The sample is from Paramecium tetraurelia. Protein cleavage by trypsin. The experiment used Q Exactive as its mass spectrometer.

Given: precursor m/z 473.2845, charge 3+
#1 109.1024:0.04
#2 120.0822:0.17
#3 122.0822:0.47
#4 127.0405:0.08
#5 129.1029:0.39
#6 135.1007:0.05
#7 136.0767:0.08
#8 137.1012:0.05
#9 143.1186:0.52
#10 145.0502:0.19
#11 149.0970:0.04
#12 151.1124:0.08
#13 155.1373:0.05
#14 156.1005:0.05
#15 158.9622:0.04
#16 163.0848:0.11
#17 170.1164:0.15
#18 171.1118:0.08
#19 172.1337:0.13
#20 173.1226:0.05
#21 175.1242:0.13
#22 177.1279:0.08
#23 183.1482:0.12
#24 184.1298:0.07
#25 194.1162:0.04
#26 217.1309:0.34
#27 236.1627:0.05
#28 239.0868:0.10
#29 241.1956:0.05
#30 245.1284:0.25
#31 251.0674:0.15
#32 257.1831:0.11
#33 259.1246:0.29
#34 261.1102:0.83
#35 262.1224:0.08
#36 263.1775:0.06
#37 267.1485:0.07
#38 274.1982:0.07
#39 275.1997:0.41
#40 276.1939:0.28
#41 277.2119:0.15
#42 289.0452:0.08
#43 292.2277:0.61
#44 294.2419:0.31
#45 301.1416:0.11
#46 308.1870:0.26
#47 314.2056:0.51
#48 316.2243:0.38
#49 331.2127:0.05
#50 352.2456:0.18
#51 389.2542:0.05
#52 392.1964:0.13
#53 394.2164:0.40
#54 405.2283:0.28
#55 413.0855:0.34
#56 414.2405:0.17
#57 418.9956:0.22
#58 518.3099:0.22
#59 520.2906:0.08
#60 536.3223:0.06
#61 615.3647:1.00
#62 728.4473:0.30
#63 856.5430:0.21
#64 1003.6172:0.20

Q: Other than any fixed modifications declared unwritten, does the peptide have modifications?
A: Nope.

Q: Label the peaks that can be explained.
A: y3 +MVR (405.2283); y4 +I (518.3099); y5 +P (615.3647); y5^2+ (308.1870); y6 +L (728.4473); y7 +K (856.5430); y8 +F (1003.6172); b2 +GL (171.1118); a2 (143.1186); int FKL (389.2542); int PFF (392.1964); int PFFK (520.2906); int FFKL (536.3223); F immonium (120.0822)

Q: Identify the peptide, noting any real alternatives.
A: GLPFFKLPIMVR
Reliability: 0.99

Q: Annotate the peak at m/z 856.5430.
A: You are looking at y7 at m/z 856.5430, which corresponds to the last 7 residues (KLPIMVR), charge 1+.